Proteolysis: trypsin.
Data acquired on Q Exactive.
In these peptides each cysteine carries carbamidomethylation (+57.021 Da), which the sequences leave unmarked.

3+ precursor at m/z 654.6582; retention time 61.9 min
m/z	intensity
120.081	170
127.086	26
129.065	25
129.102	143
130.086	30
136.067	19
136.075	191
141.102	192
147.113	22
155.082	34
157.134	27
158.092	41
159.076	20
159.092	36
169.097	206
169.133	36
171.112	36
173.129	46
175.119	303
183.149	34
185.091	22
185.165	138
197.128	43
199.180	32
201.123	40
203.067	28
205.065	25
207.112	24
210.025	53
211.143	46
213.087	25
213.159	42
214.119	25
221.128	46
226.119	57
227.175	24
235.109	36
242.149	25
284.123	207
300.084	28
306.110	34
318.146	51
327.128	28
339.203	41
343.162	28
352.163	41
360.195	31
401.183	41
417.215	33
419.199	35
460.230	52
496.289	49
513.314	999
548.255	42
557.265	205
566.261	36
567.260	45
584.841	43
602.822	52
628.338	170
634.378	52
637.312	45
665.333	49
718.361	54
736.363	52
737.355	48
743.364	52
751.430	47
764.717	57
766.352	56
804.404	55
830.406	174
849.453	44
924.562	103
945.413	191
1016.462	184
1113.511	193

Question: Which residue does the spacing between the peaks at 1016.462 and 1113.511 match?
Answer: A gap of 97.049 fits proline (P), residue mass 97.053.

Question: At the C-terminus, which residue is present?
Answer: Arginine, symbol R.

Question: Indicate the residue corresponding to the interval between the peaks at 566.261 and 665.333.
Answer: Delta = 99.072; match: valine (V) (residue mass 99.068).

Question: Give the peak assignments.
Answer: 513.31: y4, 175.12: y1, 284.12: internal PAD, 169.10: internal PA, 557.27: y10++, 1113.51: y10, 141.10: internal PA-CO, 945.41: y8, 1016.46: y9, 830.41: y7, 120.08: Imm-F, 628.34: y5, 185.17: internal LV-CO, 718.36: b7-H2O, 743.36: y6, 736.36: b7, 318.15: internal GM(+15.99)L, 496.29: y4-NH3, 665.33: b6, 737.36: b7 isotope, 221.13: a2, 211.14: internal LP, 849.45: b8, 548.26: b5-H2O, 213.16: internal LV, 158.09: y1-NH3, 339.20: internal PLQ, 171.11: internal VA, 566.26: b5, 419.20: internal TGM(+15.99)L, 306.11: internal TGM(+15.99), 183.15: internal LP-CO, 417.22: internal GM(+15.99)LV, 360.20: internal M(+15.99)LV, 203.07: internal DS, 213.09: internal DP, 242.15: internal LQ, 205.07: internal GM(+15.99), 185.09: internal DP-CO, 159.08: internal TG

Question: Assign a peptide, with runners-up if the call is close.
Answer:
1. FTGM(+15.99)LVALPADSDDPLQR (prob. 0.99)